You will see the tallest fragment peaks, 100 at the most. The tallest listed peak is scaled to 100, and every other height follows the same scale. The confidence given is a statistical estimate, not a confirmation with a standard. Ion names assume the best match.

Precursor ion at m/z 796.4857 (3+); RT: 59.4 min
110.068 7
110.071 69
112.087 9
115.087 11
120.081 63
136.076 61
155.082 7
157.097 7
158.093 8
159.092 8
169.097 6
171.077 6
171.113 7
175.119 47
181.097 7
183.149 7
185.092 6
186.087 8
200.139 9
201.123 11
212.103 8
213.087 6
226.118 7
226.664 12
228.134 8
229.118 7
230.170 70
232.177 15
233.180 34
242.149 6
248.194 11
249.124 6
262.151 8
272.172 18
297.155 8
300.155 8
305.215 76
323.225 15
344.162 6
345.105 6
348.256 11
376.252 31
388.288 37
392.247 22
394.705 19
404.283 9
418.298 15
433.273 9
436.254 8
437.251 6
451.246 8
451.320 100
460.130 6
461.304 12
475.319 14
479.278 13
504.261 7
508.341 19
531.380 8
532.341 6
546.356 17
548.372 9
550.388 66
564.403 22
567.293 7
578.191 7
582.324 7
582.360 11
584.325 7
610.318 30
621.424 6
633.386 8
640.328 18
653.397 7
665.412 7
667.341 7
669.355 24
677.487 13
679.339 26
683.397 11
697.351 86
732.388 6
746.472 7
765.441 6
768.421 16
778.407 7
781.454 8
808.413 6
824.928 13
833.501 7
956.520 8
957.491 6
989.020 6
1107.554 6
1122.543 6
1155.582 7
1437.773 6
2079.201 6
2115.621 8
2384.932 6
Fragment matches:
mz,ion
305.215,whole tag
348.256,a1
376.252,b1
451.320,y1
475.319,b2
546.356,b3
582.360,y2
633.386,b4
653.397,y3
746.472,b5
781.454,y4
833.501,b6
Leading candidate: [TMTpro]-AVASLSVK[TMTpro]LEQAMK[TMTpro]
Probability correct: 0.90
PTMs: a TMTpro tag on the N-terminus, a TMTpro tag on K8 and a TMTpro tag on K14
Monoisotopic mass: 2386.4439 Da
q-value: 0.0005
Taxon: Homo sapiens

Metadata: The material is from Homo sapiens. The proteins were cleaved with trypsin. Note that the data were acquired on Orbitrap Exploris 480 with HCD fragmentation.